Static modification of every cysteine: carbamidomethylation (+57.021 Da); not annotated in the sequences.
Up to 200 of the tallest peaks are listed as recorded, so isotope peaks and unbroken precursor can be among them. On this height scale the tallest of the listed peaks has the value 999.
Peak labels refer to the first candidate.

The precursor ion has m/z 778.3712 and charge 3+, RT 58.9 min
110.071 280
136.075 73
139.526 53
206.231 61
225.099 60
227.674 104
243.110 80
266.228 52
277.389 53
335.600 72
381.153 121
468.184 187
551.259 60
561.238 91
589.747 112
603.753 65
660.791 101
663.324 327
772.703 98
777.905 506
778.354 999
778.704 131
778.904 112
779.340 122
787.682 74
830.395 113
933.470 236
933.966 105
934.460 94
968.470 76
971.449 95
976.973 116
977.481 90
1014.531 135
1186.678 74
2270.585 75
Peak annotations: [(561.238, "y4"), (1014.531, "y8"), (933.470, "y16++"), (976.973, "y17++"), (381.153, "b3"), (468.184, "b4"), (603.753, "b11++"), (830.395, "b15++"), (968.470, "b17++"), (243.110, "y2-H2O"), (772.703, "prec-NH3+++"), (225.099, "internal HS"), (110.071, "immonium H"), (136.075, "immonium Y"), (933.966, "y16++ 13C"), (934.460, "y16++ 13C2"), (977.481, "y17++ 13C")]
First choice: DQHSPGFGENHLVQLIYHQN [90%]
Mods: none
Cleavages seen: 7 of 19
Taxon: Homo sapiens
Observed mass: 2332.092 Da
Cleavage: one end was not made by the enzyme
Order taken from the database: D1-H3, P5-H11, V13-L15, H18-N20

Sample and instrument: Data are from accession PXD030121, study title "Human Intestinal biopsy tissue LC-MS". Taxonomy: Homo sapiens. Sample conditions: material: colon biopsy tissue; clinical group: severe ulcerative colitis; treatment: none (no infliximab history). Proteolytic enzyme: trypsin. Data were collected with HCD fragmentation on Orbitrap Exploris 480.